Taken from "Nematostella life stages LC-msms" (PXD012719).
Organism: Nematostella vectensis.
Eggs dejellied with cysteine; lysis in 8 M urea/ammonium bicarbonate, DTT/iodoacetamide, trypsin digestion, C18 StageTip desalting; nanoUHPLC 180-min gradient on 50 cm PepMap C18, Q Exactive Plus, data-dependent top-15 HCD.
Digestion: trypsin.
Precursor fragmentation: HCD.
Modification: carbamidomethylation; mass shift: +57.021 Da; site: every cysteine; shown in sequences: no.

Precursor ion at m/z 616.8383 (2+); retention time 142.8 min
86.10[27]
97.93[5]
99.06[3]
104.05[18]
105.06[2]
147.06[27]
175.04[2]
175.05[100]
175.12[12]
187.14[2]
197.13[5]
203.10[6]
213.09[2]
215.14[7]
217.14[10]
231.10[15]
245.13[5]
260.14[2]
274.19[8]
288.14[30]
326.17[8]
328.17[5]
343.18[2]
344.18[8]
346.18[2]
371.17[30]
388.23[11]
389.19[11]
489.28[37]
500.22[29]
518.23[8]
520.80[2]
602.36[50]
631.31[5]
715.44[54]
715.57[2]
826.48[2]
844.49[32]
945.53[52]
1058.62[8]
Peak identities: y1 +R at 175.12; y2 +V at 274.19; y3 +N at 388.23; y4 +T at 489.28; y5 +I at 602.36; y6 +I at 715.44; y7 +E at 844.49; y8 +T at 945.53; y9 +I at 1058.62; b1 +(carb)-M at 175.05; b2 +I at 288.14; b3 +T at 389.19; b4 +E at 518.23; b5 +I at 631.31; y7-H2O at 826.48; y9-H2O++ at 520.80; b3-H2O at 371.17; b4-H2O at 500.22; a1 at 147.06; a2 at 260.14; IT-CO internal at 187.14; IT-H2O internal at 197.13; TE-CO internal at 203.10; TE-H2O internal at 213.09; IT internal at 215.14; TE internal at 231.10; ITE-H2O internal at 326.17; ITE internal at 344.18; immonium L/I at 86.10; immonium M at 104.05
Peptide call: (carb)-MITEIITNVR [highly likely, 90%]
Precursor error: +2.1 ppm
Share of listed intensity explained: 94%
From protein: Vitellogenin (NEMVEDRAFT_v1g205229, A7S177)